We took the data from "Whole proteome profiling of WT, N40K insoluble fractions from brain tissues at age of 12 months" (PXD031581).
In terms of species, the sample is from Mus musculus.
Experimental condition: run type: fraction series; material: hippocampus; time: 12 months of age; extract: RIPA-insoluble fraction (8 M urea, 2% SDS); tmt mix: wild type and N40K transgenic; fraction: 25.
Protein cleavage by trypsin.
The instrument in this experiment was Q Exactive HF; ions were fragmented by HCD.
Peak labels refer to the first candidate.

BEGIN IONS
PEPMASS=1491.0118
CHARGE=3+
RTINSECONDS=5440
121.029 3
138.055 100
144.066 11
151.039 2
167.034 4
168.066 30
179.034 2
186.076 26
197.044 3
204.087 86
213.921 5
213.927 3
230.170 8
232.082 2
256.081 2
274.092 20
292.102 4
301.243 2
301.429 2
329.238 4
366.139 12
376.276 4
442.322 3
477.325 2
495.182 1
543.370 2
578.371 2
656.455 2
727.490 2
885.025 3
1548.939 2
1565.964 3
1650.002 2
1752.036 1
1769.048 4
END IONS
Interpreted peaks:
376.276,y1 +K(tmt)
477.325,y2 +T
578.371,y3 +T
329.238,b1 +(tmt)-V
442.322,b2 +L
543.370,b3 +T
656.455,b4 +L
727.490,b5 +A
301.243,a1
138.055,HexNAc fragment
144.066,HexNAc fragment
168.066,HexNAc-2H2O
186.076,HexNAc-H2O
204.087,HexNAc
274.092,NeuAc-H2O
292.102,NeuAc
366.139,HexHexNAc
885.025,Y1++
1565.964,Y0
1769.048,Y1
230.170,intact tag
Top hit: (tmt)-VLTLANFTTK(tmt), glycosylated (about 2903 Da of glycan, composition uncertain), taking the precursor as the M+2 isotope peak, good, 90%
Observed mass: 4470.014 Da